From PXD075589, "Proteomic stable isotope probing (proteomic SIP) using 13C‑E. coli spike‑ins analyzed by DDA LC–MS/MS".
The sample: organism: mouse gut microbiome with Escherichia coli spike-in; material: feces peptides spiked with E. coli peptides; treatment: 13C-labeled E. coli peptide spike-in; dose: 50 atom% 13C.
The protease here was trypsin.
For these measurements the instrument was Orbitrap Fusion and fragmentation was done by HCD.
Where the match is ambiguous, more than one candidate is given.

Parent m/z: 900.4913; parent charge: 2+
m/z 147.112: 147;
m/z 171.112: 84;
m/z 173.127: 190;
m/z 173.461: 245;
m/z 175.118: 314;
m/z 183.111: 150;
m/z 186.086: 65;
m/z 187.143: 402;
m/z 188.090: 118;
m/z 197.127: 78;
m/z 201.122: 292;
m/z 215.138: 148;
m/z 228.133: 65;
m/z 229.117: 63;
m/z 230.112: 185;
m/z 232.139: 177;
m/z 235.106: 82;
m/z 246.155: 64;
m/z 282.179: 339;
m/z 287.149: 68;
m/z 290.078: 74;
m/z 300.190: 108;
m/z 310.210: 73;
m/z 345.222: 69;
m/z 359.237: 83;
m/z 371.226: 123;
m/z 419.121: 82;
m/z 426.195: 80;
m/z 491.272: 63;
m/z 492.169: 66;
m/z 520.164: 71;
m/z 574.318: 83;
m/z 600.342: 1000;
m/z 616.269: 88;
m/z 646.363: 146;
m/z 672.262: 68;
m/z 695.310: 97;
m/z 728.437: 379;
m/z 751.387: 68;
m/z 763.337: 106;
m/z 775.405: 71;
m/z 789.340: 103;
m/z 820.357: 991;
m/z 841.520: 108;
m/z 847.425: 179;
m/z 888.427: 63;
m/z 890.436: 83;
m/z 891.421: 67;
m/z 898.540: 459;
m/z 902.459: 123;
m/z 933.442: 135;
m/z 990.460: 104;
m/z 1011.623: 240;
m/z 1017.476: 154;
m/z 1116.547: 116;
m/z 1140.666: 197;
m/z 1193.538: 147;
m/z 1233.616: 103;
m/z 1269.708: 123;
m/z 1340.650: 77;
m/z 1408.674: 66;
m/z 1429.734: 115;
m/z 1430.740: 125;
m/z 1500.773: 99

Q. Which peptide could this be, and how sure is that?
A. VTVAC(cam)EELGIKPGTIGR
Probability correct: 0.99

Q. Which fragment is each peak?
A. 171.11 = internal VA; 173.13 = a2; 175.12 = y1; 183.11 = b2-H2O; 187.14 = internal TI-CO; 197.13 = internal TI-H2O; 201.12 = b2; 215.14 = internal TI; 232.14 = y2; 282.18 = b3-H2O; 290.08 = internal C(cam)E; 300.19 = b3; 345.22 = y3; 371.23 = b4; 419.12 = internal C(cam)EE; 600.34 = y6; 728.44 = y7; 789.34 = b7; 841.52 = y8; 898.54 = y9; 1011.62 = y10; 1140.67 = y11; 1269.71 = y12; 1429.73 = y13; 1430.74 = y13 13C; 1500.77 = y14

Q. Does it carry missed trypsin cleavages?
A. Missed sites: 0.

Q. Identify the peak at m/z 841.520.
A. The identity of the m/z 841.520 peak is y8: the last 8 residues (IKPGTIGR), charge 1+.

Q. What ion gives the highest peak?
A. At m/z 600.342: y6, corresponding to the last 6 residues (PGTIGR), charge 1+.

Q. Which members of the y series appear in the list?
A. y1, y2, y3, y6, y7, y8, y9, y10, y11, y12, y13 and y14.